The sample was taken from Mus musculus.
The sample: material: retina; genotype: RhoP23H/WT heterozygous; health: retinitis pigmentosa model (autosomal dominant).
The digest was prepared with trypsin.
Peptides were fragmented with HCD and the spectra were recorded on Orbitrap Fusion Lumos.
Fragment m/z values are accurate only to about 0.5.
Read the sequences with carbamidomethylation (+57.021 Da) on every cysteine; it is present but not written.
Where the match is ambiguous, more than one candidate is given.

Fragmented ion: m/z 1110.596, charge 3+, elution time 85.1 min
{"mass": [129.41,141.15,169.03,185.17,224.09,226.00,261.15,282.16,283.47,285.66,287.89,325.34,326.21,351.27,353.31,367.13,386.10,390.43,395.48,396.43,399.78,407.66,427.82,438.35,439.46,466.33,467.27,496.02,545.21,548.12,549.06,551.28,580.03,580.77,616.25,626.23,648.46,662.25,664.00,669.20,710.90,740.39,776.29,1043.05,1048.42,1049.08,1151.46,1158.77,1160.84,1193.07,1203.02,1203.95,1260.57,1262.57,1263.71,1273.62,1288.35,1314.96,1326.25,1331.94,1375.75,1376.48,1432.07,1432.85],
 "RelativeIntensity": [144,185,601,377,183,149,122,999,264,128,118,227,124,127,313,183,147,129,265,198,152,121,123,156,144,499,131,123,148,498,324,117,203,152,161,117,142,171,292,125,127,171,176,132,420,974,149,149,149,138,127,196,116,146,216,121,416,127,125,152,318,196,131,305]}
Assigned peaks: none
Best hit: unknown
Precursor neutral mass: 3328.766 Da